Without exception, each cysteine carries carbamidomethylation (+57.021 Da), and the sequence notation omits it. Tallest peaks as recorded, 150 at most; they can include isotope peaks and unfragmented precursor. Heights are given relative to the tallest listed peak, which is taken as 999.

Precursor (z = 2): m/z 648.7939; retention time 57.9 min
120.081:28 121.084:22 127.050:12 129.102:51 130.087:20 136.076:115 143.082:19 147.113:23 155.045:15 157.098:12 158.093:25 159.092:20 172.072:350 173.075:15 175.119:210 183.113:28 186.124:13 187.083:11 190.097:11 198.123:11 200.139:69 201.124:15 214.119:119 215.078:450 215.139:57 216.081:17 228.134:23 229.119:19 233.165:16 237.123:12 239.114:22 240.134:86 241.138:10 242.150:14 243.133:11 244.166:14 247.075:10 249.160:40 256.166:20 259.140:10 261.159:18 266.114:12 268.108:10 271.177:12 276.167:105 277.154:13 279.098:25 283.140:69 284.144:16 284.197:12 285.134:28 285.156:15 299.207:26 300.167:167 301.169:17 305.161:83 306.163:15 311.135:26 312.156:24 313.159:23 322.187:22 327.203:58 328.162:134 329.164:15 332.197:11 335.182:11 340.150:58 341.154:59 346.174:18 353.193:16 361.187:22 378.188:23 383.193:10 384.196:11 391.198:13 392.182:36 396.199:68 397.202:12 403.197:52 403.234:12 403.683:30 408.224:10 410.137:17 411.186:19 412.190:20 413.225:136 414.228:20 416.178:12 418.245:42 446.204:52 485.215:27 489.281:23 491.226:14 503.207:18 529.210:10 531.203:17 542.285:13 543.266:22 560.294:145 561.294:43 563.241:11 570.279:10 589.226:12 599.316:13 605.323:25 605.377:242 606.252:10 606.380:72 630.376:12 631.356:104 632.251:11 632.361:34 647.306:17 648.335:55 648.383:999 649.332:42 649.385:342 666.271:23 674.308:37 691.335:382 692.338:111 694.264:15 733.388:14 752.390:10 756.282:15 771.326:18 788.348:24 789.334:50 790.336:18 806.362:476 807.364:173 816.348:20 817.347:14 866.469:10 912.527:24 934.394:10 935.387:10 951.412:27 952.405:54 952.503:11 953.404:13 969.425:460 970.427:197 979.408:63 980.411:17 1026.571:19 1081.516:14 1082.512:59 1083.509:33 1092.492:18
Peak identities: F immonium at 120.081, Y immonium at 136.076, y1-NH3 at 158.093, y1 at 175.119, a2 at 187.083, int NL-CO at 200.139, b2 at 215.078, b2 isotope at 216.081, int NL at 228.134, int HT at 239.114, int DM at 247.075, int LY-CO at 249.160, y2-NH3 at 259.140, y2 at 276.167, int LY at 277.154, int YD at 279.098, int FH at 285.134, a3 at 300.167, a3 isotope at 301.169, b3-NH3 at 311.135, b3 at 328.162, b3 isotope at 329.164, y5++ at 346.174, int NLY at 391.198, int LYD at 392.182, y3-NH3 at 396.199, y3-NH3 isotope at 397.202, y6++ at 403.683, int YDM at 410.137, y3 at 413.225, y3 isotope at 414.228, int MFH at 416.178, y7++ at 485.215, b4 at 491.226, int DMFH at 531.203, y4-H2O at 542.285, y4-NH3 at 543.266, y4 at 560.294, y4 isotope at 561.294, b5-NH3 at 589.226, b5 at 606.252, y5-NH3 at 674.308, y5 at 691.335, y5 isotope at 692.338, y6-H2O at 788.348, y6-NH3 at 789.334, y6-NH3 isotope at 790.336, y6 at 806.362, y6 isotope at 807.364, y7-H2O at 951.412, y7-NH3 at 952.405, y7-NH3 isotope at 953.404, y7 at 969.425, y7 isotope at 970.427, y8 at 1082.512, y8 isotope at 1083.509
Suggested sequence: (carb)-GNLYDMFHTR
Posterior probability: 99%
Elemental formula: C56H81N17O17S; Matched intensity: 51%; Cleavages seen: 8 of 9; From protein: Deoxynucleoside triphosphate triphosphohydrolase SAMHD1 (SAMHD1, Q9Y3Z3); Protein positions: 357-366; Taxon: Homo sapiens; Measured neutral mass: 1295.573 Da; Order taken from the database: G1-N2

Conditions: Taxon: Homo sapiens. Experimental condition: clinical group: histologically normal; time: adult; material: monocytes; extract: basic reversed-phase peptide fractionation; method: basic reversed-phase fractionation, LTQ Orbitrap Elite; fraction: 22. For these spectra the fragmentation method was HCD.